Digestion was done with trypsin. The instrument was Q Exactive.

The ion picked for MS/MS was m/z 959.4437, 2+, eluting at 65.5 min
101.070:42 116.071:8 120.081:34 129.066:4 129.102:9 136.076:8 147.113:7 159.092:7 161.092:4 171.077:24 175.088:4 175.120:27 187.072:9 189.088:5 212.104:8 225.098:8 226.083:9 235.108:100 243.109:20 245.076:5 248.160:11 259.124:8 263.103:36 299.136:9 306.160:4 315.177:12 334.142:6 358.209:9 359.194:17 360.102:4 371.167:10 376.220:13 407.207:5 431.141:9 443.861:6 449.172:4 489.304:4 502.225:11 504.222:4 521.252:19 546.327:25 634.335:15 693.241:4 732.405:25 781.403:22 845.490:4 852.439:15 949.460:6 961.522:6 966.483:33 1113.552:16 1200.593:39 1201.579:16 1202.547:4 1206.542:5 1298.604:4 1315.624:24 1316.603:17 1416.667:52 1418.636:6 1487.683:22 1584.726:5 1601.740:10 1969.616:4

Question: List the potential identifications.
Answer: STQNATDSFNAFLNTMR, 0.99

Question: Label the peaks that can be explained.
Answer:
175.120 → y1 +R
306.160 → y2 +M
407.207 → y3 +T
521.252 → y4 +N
634.335 → y5 +L
781.403 → y6 +F
852.439 → y7 +A
966.483 → y8 +N
1113.552 → y9 +F
1200.593 → y10 +S
1315.624 → y11 +D
1416.667 → y12 +T
1487.683 → y13 +A
1601.740 → y14 +N
189.088 → b2 +ST
502.225 → b5 +QNA
504.222 → y4-NH3
949.460 → y8-NH3
1298.604 → y11-NH3
1584.726 → y14-NH3
171.077 → b2-H2O
299.136 → b3-H2O
161.092 → a2
235.108 → internal SF
243.109 → internal QN
101.070 → immonium Q
120.081 → immonium F

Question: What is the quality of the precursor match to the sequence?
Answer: Theoretical m/z 959.4416; mass error +2.2 ppm.

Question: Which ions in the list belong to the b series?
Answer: b2 and b5.

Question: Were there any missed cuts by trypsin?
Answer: None were missed.

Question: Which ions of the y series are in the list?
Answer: y1, y2, y3, y4, y5, y6, y7, y8, y9, y10, y11, y12, y13 and y14.